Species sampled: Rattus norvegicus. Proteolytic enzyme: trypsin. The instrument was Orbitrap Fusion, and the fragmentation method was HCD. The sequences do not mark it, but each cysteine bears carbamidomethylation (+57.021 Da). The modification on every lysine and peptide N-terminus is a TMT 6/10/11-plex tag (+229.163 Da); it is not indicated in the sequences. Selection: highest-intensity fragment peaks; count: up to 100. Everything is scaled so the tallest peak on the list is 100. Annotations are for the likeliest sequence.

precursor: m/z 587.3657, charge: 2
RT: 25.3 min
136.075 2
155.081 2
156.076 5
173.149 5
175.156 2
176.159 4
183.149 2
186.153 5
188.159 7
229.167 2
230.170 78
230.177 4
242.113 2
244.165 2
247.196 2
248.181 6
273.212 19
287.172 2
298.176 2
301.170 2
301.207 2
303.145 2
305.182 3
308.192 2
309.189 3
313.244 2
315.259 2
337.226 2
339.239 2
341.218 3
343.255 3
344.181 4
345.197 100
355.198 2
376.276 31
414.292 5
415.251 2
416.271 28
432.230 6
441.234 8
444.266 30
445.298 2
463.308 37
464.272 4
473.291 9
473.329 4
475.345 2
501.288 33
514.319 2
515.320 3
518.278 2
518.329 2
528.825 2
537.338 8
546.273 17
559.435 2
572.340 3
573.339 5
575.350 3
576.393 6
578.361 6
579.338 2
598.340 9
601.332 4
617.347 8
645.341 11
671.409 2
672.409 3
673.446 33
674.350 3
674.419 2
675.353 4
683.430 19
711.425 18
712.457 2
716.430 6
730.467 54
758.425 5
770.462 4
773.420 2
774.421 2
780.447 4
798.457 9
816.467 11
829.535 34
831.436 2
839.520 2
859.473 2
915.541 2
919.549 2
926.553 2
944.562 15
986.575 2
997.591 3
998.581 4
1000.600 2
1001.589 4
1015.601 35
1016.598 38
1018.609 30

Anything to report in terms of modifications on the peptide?
The answer is no.

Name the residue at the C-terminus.
Lysine (K).

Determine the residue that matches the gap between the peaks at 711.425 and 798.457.
Gap: 87.032 | Match: serine (S) | Residue mass: 87.032

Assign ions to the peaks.
376.28 y1 +K, 463.31 y2 +S, 576.39 y3 +L, 673.45 y4 +P, 337.23 y4^2, 730.47 y5 +G, 829.54 y6 +V, 345.20 b1 +D, 444.27 b2 +V, 501.29 b3 +G, 598.34 b4 +P, 711.43 b5 +L, 798.46 b6 +S, 445.30 y2-H2O, 712.46 y5-H2O, 780.45 b6-H2O, 416.27 a2, 473.29 a3, 683.43 a5, 770.46 a6, 578.36 precursor-H2O^2, 155.08 GP internal, 298.18 PLS internal, 355.20 GPLS internal, 230.17 whole tag

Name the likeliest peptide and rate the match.
DVGPLSK - 99%

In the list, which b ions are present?
b1, b2, b3, b4, b5 and b6.

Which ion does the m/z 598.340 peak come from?
m/z 598.340 is identified as b4, representing the first 4 residues (DVGP), charge 1+.